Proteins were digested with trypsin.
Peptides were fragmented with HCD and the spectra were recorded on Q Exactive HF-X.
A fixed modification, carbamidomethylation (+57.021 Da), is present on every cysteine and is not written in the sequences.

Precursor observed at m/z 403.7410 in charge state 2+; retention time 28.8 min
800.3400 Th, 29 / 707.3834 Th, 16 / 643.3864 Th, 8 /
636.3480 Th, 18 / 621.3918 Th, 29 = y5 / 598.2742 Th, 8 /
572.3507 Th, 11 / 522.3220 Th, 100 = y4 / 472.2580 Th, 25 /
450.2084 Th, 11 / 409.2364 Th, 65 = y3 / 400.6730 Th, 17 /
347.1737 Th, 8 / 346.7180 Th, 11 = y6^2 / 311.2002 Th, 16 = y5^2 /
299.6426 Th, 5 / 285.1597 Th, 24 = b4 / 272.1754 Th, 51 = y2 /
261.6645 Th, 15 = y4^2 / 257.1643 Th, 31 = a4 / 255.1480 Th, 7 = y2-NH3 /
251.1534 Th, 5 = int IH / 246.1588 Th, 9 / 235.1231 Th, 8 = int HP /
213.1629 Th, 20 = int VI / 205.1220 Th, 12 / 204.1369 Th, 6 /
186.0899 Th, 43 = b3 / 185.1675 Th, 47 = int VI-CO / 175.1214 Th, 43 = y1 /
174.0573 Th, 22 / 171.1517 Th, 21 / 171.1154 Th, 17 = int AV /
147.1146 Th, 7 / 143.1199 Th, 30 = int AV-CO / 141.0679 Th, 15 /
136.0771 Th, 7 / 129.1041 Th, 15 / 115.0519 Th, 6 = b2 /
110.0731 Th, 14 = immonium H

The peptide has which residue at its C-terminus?
Arginine, i.e. R.

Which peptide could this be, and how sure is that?
GGAVIHPR - 99%

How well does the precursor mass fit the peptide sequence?
The calculated m/z comes out at 403.7352, for an error of +14.3 ppm.